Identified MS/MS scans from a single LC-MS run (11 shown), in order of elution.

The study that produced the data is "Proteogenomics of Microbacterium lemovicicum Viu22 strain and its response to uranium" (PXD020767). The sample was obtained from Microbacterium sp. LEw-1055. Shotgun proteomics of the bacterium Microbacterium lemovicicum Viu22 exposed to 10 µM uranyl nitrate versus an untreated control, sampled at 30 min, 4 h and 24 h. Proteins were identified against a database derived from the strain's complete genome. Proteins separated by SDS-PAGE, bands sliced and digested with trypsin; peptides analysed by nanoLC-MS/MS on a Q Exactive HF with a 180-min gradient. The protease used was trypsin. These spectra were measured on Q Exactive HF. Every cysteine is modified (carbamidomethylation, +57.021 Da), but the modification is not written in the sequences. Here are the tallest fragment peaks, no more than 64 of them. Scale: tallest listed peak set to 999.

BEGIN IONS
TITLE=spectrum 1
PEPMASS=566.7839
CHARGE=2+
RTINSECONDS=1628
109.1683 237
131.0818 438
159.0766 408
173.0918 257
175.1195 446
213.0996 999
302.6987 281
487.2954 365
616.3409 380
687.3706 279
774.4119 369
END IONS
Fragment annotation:
131.0818: int. AS-28
159.0766: int. AS
173.0918: a2
175.1195: y1
487.2954: y5
616.3409: y6
687.3706: y7
774.4119: y8
Best candidate: EASASAEAAAVR
Conf.: 90%
Competing matches: none in contention
Elemental formula: C45H77N15O19; Precursor mass error: +1.1 ppm; Order not fixed by the main ion series: E1-A4, A8-V11

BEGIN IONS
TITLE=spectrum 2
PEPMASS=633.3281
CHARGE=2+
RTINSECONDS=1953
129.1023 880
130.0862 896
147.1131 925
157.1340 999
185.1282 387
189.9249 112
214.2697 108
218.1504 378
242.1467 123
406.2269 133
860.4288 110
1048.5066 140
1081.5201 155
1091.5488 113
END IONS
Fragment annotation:
129.1023: y1-18
130.0862: y1-17
147.1131: y1
157.1340: a2
185.1282: b2
218.1504: y2
242.1467: b3
406.2269: y4
860.4288: b8
1048.5066: b10
1081.5201: y10
Best candidate: LAGADRFETSAK
Conf.: 90%
Competing matches: none in contention
Elemental formula: C54H88N16O19; Precursor mass error: +0.4 ppm; Order not fixed by the main ion series: L1-A2, A4-E8, T9-S10

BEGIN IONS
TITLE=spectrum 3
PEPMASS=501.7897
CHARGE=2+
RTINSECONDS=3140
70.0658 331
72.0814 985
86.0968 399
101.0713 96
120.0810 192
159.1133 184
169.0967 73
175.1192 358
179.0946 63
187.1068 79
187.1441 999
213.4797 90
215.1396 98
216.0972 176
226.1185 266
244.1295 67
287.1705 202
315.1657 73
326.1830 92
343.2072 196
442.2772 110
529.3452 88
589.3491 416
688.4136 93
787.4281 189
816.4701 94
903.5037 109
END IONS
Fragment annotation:
70.0658: imm. P
72.0814: imm. V
120.0810: imm. F
159.1133: a2
169.0967: b2-18
175.1192: y1
187.1068: b2
216.0972: int. SGA
226.1185: b3-18
244.1295: b3
287.1705: a4
315.1657: b4
326.1830: y3-17
343.2072: y3
442.2772: y4
589.3491: y5
688.4136: y6
816.4701: y8
903.5037: y9
Best candidate: VSGAVFVPAR
Conf.: 99%
Competing matches: none in contention
Elemental formula: C46H75N13O12; Precursor mass error: -1.0 ppm; Order not fixed by the main ion series: P8-A9

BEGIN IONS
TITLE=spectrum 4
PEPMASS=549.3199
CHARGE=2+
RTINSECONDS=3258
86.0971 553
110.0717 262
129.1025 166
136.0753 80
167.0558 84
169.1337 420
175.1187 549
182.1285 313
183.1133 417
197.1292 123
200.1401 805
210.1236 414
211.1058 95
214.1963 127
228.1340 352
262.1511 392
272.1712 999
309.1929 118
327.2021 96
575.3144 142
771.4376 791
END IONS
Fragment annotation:
86.0971: imm. L/I
169.1337: int. VP-28
175.1187: y1
197.1292: int. VP
200.1401: a2
210.1236: b2-18
211.1058: b2-17
228.1340: b2
262.1511: y2
309.1929: b3-18
327.2021: b3
575.3144: y5
771.4376: y7
Best candidate: QVVPVAIESR
Conf.: 99%
Competing matches: none in contention
Elemental formula: C48H84N14O15; Precursor mass error: +1.1 ppm; Order not fixed by the main ion series: Q1-V2, P4-V5, A6-E8

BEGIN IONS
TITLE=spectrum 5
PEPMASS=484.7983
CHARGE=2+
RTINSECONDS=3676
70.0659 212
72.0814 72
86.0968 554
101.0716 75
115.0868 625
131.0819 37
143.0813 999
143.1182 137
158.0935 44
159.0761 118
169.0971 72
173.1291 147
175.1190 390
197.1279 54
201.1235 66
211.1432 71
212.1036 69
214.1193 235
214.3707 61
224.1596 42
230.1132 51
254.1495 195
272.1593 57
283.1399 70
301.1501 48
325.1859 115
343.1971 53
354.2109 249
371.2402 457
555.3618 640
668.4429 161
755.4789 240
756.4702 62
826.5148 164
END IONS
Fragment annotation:
70.0659: imm. P
72.0814: imm. V
86.0968: imm. L/I
115.0868: a2
131.0819: int. AS-28
143.0813: b2
158.0935: y1-17
159.0761: int. AS
173.1291: int. SL-28
175.1190: y1
197.1279: int. PV
201.1235: int. SL
211.1432: int. LP
212.1036: int. AAS-18
214.1193: b3
230.1132: int. AAS
254.1495: int. ASL-18
272.1593: int. ASL
283.1399: b4-18
301.1501: b4
343.1971: int. AASL
354.2109: y3-17
371.2402: y3
555.3618: y5
668.4429: y6
755.4789: y7
826.5148: y8
Best candidate: AAASLALPVR
Conf.: 99%
Competing matches: none in contention
Elemental formula: C43H77N13O12; Precursor mass error: +0.6 ppm; Order not fixed by the main ion series: A6-L7, P8-V9

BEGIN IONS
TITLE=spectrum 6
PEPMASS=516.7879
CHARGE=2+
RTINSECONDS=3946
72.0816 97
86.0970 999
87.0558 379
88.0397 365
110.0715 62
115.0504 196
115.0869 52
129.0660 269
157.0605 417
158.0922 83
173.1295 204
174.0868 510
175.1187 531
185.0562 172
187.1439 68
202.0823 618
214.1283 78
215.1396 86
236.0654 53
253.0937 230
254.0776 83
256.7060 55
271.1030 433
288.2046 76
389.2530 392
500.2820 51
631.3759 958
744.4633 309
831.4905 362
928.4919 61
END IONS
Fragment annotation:
86.0970: imm. L/I
87.0558: a1
158.0922: y1-17
174.0868: a2
175.1187: y1
185.0562: b2-17
187.1439: int. TL-28
202.0823: b2
215.1396: int. TL
271.1030: b3-18
288.2046: y2
389.2530: y3
500.2820: y4-18
631.3759: y5
744.4633: y6
831.4905: y7
Best candidate: NSSILETLR
Conf.: 99%
Competing matches: none in contention
Elemental formula: C43H77N13O16; Precursor mass error: +0.1 ppm; Order not fixed by the main ion series: N1-S2, L5-E6

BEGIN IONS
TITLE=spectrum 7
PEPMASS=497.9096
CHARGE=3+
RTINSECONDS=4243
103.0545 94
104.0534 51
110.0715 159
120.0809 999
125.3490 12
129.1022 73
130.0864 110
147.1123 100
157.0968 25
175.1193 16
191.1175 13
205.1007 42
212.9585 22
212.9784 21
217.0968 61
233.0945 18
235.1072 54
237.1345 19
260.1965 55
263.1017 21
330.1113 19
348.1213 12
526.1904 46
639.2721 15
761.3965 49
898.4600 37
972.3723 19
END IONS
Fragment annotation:
104.0534: imm. M
110.0715: imm. H
120.0809: imm. F
129.1022: y1-18
130.0864: y1-17
147.1123: y1
205.1007: int. TM-28
233.0945: int. TM
235.1072: a2
237.1345: int. VH
260.1965: y2
263.1017: b2
330.1113: int. DTM-18
348.1213: int. DTM
761.3965: y7
898.4600: y8
Best candidate: FDTMVHSADDILK
Conf.: 90%
Competing matches: none in contention
Elemental formula: C65H102N16O22S; Precursor mass error: -0.4 ppm; Order not fixed by the main ion series: F1-D2, T3-V5, S7-I11

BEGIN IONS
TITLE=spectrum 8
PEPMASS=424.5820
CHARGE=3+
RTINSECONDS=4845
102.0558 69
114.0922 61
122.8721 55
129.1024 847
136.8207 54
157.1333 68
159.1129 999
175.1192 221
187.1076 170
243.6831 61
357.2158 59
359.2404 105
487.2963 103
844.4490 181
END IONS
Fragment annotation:
102.0558: imm. E
159.1129: a2
175.1192: y1
187.1076: b2
357.2158: int. LKD
359.2404: y3
487.2963: y4
844.4490: y7
Best candidate: SVLKDIEQAIR
Conf.: 99%
Competing matches: none in contention
Elemental formula: C55H98N16O18; Precursor mass error: -0.3 ppm; Order not fixed by the main ion series: S1-V2, L3-K4, D5-E7, A9-I10

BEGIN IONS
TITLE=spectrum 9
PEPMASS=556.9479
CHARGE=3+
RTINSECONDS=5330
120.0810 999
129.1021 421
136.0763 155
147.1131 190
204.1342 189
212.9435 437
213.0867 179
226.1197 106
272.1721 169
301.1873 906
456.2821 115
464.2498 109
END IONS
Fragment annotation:
120.0810: imm. F
129.1021: y1-18
136.0763: imm. Y
147.1131: y1
204.1342: y2
213.0867: int. PD
226.1197: b2-18
301.1873: y3
456.2821: b4
464.2498: y4
Best candidate: DKVLPDFNEFYPGK
Conf.: 90%
Competing matches: none in contention
Elemental formula: C79H113N17O23; Precursor mass error: +1.4 ppm; Order not fixed by the main ion series: D1-L4, P5-F10

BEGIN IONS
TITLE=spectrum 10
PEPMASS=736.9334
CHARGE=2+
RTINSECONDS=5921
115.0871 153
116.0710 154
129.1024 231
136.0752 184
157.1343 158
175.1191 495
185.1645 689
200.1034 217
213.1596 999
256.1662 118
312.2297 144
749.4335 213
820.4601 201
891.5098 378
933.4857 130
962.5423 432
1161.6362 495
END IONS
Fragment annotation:
136.0752: imm. Y
175.1191: y1
185.1645: a2
200.1034: int. AQ
213.1596: b2
256.1662: int. LAA
312.2297: b3
749.4335: y7
820.4601: y8
891.5098: y9
962.5423: y10
1161.6362: y12
Best candidate: VLVAQAAAGLAAYVR
Conf.: 99%
Competing matches: none in contention
Elemental formula: C67H113N19O18; Precursor mass error: +0.8 ppm; Order not fixed by the main ion series: V1-L2, A4-Q5, G9-V14

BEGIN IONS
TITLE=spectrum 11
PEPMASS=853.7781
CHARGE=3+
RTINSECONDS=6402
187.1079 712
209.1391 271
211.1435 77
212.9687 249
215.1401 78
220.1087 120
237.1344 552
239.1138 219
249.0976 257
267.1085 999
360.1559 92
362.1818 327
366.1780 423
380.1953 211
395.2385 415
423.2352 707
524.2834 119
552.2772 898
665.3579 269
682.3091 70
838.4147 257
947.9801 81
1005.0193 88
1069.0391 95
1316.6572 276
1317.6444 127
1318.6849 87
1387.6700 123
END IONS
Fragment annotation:
187.1079: b2
209.1391: int. VH-28
211.1435: int. PL
237.1344: int. VH
239.1138: int. HE-28
249.0976: int. HE-18
267.1085: int. HE
366.1780: int. VHE
395.2385: a4
423.2352: b4
524.2834: a5
552.2772: b5
665.3579: b6
682.3091: y6
838.4147: y7
947.9801: y17^2
1069.0391: y19^2
1316.6572: y12-17
1387.6700: y13-17
Best candidate: SVVHELFTEIAPLVADREGGYTR
Conf.: 90%
Competing matches: none in contention
Elemental formula: C114H179N31O36; Precursor mass error: -0.2 ppm; Order not fixed by the main ion series: S1-V2, V3-H4, F7-D16, E18-R23